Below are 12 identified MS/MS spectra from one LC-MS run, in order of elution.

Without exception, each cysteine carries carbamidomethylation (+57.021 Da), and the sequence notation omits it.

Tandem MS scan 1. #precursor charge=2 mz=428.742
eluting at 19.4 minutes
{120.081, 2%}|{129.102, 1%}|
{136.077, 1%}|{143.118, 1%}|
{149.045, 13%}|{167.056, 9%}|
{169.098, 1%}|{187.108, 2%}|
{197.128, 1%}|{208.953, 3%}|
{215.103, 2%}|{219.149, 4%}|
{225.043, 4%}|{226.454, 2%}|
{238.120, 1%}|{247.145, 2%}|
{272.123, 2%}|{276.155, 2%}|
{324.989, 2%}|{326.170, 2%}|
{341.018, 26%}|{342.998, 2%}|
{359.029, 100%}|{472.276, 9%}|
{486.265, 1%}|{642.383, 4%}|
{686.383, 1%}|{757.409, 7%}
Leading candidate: VDGLPVEK
Reliability: 90%
Fragment annotation:
- y1-18, 129.102
- a2, 187.108
- b2, 215.103
- b3, 272.123
- y2, 276.155
- y4, 472.276
- y6, 642.383
- y7, 757.409

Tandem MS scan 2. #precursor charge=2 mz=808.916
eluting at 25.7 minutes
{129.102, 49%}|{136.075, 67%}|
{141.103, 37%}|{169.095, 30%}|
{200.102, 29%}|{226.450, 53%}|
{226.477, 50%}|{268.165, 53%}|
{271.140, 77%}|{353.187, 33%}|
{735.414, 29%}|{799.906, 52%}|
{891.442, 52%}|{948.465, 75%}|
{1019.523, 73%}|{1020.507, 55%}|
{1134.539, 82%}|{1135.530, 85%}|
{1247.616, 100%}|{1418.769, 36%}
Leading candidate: QAAVLDAGGTVTQETR
Reliability: 90%
Fragment annotation:
- b2, 200.102
- b3, 271.140
- b4-17, 353.187
- p-18^2+, 799.906
- y8, 891.442
- y9, 948.465
- y10, 1019.523
- y11, 1134.539
- y12, 1247.616

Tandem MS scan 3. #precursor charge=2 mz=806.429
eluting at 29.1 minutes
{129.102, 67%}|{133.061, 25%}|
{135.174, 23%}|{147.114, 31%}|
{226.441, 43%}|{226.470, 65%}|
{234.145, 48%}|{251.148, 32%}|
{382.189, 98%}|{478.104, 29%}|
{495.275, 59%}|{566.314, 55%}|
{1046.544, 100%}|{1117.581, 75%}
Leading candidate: MLHLAPNTSSNIVSK
Reliability: 90%
Fragment annotation:
- y1-18, 129.102
- y1, 147.114
- y2, 234.145
- b3, 382.189
- b4, 495.275
- b5, 566.314
- y10, 1046.544
- y11, 1117.581

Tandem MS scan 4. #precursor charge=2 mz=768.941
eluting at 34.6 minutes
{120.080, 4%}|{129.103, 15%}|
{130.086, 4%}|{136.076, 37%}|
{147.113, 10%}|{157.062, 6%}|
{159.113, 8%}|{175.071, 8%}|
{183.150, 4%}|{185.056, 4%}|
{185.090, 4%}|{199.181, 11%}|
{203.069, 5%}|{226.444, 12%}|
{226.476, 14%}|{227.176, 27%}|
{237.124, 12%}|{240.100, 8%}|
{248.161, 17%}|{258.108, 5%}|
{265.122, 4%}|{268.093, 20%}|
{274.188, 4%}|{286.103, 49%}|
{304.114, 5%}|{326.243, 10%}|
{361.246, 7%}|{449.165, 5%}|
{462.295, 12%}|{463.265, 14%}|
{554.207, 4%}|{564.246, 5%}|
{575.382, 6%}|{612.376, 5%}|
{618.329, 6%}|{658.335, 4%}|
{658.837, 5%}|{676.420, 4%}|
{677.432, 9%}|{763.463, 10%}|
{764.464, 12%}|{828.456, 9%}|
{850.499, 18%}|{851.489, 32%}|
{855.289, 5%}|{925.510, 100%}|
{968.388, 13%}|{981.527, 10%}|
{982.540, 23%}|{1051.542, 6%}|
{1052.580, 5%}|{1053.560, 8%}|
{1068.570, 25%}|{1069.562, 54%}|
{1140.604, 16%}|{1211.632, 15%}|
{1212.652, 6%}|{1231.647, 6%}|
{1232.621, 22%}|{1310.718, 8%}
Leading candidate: ILVASQPPIGGTEVR
Reliability: 99%
Fragment annotation:
- a2, 199.181
- b2, 227.176
- y2, 274.188
- b3, 326.243
- y9^2+, 463.265
- b6, 612.376
- y6, 618.329
- y8, 828.456
- y9, 925.510
- y10, 1053.560
- y11, 1140.604
- y12, 1211.632
- y13, 1310.718
Apparently also in the isolation window: DSTYSMSSTLTLTK/2 at m/z 767.87, with y1 147.113, y2 248.161, b3 304.114, y3 361.246, y4 462.295, b5 554.207, y5 575.382, y6 676.420, y9 981.527

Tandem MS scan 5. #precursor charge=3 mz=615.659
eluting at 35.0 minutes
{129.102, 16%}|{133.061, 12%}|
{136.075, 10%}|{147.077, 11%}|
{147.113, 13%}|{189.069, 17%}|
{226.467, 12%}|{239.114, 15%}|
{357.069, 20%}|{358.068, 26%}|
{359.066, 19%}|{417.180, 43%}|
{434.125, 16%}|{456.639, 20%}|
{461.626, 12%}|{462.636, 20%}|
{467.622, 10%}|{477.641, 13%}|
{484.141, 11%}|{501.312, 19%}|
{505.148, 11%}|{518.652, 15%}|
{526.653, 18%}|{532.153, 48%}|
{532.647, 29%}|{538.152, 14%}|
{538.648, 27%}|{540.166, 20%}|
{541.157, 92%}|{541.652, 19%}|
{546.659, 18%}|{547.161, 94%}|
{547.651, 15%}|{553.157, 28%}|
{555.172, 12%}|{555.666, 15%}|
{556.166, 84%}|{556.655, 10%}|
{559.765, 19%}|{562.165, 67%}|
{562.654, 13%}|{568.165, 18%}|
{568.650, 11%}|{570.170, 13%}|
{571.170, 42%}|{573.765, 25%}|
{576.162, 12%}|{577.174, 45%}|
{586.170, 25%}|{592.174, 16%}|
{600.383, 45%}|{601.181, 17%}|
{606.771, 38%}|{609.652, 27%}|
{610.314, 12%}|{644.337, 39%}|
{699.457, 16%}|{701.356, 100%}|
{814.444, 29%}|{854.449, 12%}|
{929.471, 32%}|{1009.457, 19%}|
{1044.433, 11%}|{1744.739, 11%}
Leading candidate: HTLDAAGLDDHVVAVVGR
Reliability: 90%
Fragment annotation:
- b2, 239.114
- y5, 501.312
- b11^2+, 573.765
- y6, 600.383
- p-18^3+, 609.652
- y12-17^2+, 610.314
- y7, 699.457
- y17^2+, 854.449
- b10, 1009.457

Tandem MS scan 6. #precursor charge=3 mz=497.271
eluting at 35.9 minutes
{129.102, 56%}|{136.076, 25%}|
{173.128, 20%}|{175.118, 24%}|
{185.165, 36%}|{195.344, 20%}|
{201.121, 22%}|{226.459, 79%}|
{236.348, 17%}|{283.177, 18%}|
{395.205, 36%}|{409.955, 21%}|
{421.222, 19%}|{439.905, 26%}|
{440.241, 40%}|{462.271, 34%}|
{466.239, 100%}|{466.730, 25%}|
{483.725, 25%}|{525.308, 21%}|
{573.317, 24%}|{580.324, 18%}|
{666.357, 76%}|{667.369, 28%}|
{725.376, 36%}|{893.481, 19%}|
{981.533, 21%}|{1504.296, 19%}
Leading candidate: LVAEPSGAVSLAGYR
Reliability: 90%
Fragment annotation:
- imm(Y), 136.076
- y1, 175.118
- a2, 185.165
- y3, 395.205
- y4, 466.239
- y6, 666.357
- b8, 725.376
- y9, 893.481

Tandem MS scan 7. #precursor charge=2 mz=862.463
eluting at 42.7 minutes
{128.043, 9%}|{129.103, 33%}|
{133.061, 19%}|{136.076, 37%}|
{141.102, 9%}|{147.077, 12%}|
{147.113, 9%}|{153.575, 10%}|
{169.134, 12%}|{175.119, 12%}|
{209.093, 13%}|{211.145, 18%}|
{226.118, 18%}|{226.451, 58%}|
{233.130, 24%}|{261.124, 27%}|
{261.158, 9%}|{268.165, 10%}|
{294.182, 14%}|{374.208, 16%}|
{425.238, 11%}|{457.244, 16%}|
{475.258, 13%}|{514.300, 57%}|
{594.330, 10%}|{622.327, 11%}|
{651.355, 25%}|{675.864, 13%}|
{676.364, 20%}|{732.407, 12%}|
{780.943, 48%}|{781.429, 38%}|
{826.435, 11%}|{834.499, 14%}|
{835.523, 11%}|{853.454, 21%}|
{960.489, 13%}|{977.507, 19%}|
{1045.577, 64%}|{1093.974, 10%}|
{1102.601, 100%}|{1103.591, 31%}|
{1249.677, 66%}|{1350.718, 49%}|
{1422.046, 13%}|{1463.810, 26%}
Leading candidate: YPLTFGPSPIHPLER
Reliability: 99%
Fragment annotation:
- imm(Y), 136.076
- y1, 175.119
- internal PL, 211.145
- a2, 233.130
- b2, 261.124
- b3, 374.208
- b4-18, 457.244
- b4, 475.258
- y4, 514.300
- a5, 594.330
- b5, 622.327
- y5, 651.355
- y12^2+, 675.864
- y12^2+ isotope, 676.364
- y13^2+, 732.407
- y14^2+, 780.943
- p-18^2+, 853.454
- b9, 960.489
- y9, 1045.577
- y10, 1102.601
- y11, 1249.677
- y12, 1350.718
- y13, 1463.810

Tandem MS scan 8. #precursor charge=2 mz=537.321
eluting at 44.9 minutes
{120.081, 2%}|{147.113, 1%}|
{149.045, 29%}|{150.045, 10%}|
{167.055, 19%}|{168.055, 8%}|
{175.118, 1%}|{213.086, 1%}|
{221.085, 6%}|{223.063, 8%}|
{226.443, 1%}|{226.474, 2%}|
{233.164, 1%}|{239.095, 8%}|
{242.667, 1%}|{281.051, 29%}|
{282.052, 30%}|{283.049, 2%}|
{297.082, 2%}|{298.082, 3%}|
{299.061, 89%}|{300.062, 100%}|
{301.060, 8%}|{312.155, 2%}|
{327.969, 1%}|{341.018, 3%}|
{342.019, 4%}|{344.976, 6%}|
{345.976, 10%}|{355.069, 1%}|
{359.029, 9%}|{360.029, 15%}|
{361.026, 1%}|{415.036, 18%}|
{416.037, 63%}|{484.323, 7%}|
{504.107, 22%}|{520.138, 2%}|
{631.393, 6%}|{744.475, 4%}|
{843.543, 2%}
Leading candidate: ETVLFPIVR
Reliability: 90%
Fragment annotation:
- imm(F), 120.081
- y1, 175.118
- b2-18, 213.086
- y4^2+, 242.667
- b3-18, 312.155
- y4, 484.323
- y5, 631.393
- y6, 744.475
- y7, 843.543

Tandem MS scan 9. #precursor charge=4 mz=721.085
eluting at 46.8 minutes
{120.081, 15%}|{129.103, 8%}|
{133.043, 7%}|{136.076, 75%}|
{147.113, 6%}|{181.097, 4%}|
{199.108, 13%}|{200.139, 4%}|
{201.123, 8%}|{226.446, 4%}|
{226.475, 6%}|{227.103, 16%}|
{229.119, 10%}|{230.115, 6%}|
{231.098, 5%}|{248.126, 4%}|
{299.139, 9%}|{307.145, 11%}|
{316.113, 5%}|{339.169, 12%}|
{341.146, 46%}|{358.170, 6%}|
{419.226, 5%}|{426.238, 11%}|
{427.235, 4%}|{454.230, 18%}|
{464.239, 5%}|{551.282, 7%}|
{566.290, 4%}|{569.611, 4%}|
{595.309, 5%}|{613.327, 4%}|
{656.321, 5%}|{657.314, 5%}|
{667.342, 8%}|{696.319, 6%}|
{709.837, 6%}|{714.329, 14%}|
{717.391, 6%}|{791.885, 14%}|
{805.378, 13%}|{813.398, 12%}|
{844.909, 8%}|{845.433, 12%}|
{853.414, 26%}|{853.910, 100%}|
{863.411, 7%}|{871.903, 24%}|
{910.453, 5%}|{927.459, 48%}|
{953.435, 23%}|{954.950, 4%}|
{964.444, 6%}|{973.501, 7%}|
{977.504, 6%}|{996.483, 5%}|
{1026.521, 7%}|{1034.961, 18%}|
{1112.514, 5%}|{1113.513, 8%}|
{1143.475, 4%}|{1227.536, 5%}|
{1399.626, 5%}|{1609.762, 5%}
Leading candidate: VEAEDLGVYYCFQGSHVPYTFGGGTK
Reliability: 99%
Fragment annotation:
- imm(F), 120.081
- y1-18, 129.103
- imm(C(cam)), 133.043
- imm(Y), 136.076
- y1, 147.113
- a2, 201.123
- b2, 229.119
- internal AED, 316.113
- y5, 419.226
- y9^2+, 464.239
- y6, 566.290
- b6, 657.314
- y7, 667.342
- b7-18, 696.319
- y14-17^2+, 709.837
- b7, 714.329
- y15^2+, 791.885
- b8, 813.398
- y16^2+, 871.903
- y9, 927.459
- y17^2+, 953.435
- y10, 1026.521
- y18^2+, 1034.961

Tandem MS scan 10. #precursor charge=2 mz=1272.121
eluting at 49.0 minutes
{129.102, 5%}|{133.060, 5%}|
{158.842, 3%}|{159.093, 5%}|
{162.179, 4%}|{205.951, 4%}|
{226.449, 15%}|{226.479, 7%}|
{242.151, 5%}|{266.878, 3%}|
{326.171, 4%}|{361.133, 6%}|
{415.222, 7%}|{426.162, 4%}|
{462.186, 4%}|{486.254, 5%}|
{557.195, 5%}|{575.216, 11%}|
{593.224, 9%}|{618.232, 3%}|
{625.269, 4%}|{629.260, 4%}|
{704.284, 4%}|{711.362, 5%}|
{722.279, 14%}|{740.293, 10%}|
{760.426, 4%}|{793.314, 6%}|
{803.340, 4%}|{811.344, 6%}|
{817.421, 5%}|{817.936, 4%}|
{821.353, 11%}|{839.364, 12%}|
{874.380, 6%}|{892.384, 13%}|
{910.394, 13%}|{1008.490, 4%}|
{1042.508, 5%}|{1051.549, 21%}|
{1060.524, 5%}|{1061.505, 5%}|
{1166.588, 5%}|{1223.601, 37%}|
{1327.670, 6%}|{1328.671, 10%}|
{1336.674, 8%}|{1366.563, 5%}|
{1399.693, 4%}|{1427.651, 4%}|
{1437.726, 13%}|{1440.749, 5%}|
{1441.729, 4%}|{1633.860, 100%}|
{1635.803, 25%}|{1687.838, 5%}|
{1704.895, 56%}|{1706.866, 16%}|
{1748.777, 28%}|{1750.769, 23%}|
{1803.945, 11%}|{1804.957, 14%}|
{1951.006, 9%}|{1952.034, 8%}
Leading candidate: TGSDTMFVAPVTIGDGAYTGAGTVVR
Reliability: 90%
Fragment annotation:
- b4, 361.133
- b5, 462.186
- b6-18, 575.216
- b6, 593.224
- b7-18, 722.279
- b7, 740.293
- y8, 760.426
- y17^2+, 817.421
- b8-18, 821.353
- b8, 839.364
- b9-18, 892.384
- b9, 910.394
- y11, 1051.549
- y12, 1166.588
- y13, 1223.601
- y14, 1336.674
- y15, 1437.726
- y17, 1633.860
- y18-17, 1687.838
- y18, 1704.895
- y19, 1803.945
- y19 isotope, 1804.957
- y20, 1951.006

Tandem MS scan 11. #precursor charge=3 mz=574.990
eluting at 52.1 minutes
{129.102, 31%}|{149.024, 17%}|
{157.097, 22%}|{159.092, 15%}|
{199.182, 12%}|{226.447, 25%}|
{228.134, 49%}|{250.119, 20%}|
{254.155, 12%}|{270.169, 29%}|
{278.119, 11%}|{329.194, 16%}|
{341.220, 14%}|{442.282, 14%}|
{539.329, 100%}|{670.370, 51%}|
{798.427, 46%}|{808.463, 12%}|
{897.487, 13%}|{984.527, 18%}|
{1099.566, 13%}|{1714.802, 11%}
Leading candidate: GVALLGIDSVQMPIGPR
Reliability: 99%
Fragment annotation:
- a2, 129.102
- b2, 157.097
- b3, 228.134
- y5^2+, 270.169
- y3, 329.194
- b4, 341.220
- y4, 442.282
- y5, 539.329
- y6, 670.370
- y7, 798.427
- b9-18, 808.463
- y8, 897.487
- y9, 984.527
- y10, 1099.566

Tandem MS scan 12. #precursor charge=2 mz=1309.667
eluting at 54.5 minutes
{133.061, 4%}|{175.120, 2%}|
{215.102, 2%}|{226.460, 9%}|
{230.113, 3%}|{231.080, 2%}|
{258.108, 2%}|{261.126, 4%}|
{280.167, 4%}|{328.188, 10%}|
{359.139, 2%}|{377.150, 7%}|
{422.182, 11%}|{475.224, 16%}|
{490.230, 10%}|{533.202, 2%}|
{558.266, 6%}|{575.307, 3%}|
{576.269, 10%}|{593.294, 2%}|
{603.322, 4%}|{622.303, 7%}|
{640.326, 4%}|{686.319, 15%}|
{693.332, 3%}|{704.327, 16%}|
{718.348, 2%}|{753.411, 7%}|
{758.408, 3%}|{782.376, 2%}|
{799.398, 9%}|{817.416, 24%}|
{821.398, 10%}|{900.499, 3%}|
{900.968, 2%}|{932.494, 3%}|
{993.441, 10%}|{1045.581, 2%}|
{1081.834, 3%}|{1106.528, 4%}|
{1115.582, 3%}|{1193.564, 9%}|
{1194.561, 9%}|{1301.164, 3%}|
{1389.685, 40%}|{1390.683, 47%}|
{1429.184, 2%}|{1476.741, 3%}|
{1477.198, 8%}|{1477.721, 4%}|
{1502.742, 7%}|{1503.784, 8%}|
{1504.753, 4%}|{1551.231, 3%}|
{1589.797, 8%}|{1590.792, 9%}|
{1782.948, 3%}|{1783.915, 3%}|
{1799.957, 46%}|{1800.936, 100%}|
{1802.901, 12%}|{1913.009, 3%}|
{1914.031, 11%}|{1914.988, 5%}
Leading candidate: DILM(+15.99)TQTPLSLPVSLGDQASISCR
Reliability: 99%
Fragment annotation:
- y1, 175.120
- internal M(+15.99)TQ-18, 359.139
- internal M(+15.99)TQ, 377.150
- y3, 422.182
- y5, 622.303
- y6, 693.332
- b6, 718.348
- y7, 821.398
- y9, 993.441
- y10, 1106.528
- y11, 1193.564
- y11 isotope, 1194.561
- p-17^2+, 1301.164
- y13, 1389.685
- y13 isotope, 1390.683
- y14, 1502.742
- y15, 1589.797
- y15 isotope, 1590.792
- y17, 1799.957

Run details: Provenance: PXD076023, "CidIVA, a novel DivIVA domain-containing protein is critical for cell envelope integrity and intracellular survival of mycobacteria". FLAG immunoprecipitation from cell lysates; reduction with TCEP, alkylation with iodoacetamide, trypsin digestion 16 h at 37 °C, C18 cleanup; LC-MS/MS on Orbitrap, Proteome Discoverer results. Experimental condition: organism: Mycobacterium smegmatis; material: cell lysate immunoprecipitate; treatment: anti-FLAG pull-down; time: 12 h growth. Proteolysis: trypsin. The instrument in this experiment was orbitrap; ions were fragmented by HCD.